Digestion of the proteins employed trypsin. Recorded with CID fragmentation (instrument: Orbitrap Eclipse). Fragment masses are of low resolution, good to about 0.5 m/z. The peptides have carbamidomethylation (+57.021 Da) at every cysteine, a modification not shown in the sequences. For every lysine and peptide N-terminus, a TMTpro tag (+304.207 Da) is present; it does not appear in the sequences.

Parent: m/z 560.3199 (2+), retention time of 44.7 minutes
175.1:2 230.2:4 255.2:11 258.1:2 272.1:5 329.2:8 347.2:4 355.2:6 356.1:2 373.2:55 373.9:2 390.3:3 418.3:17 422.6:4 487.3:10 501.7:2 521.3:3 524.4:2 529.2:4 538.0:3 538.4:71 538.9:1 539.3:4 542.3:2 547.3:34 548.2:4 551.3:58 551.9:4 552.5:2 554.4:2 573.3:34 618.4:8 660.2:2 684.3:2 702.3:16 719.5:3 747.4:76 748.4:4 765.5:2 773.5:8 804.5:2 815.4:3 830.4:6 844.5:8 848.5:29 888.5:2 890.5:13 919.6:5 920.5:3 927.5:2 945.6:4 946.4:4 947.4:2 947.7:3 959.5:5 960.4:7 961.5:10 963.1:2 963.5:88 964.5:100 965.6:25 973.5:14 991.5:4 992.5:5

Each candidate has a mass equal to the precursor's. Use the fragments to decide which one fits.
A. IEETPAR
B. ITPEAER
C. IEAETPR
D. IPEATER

Candidate C. b and y ions matched to peaks: 6 for A, 4 for B, 11 for C and 4 for D.

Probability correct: 99%
Interpreted peaks:
747.4  b4
551.3  precursor-H2O^2
373.2  y3
547.3  b2
573.3  y5
848.5  b5
418.3  b1
702.3  y6
255.2  y2-NH3
618.4  b3
830.4  b5-H2O
355.2  y3-H2O
272.1  y2
945.6  b6
548.2  b2 M+1
529.2  b2-H2O
748.4  b4 M+1
719.5  a4
390.3  a1
684.3  y6-H2O
927.5  b6-H2O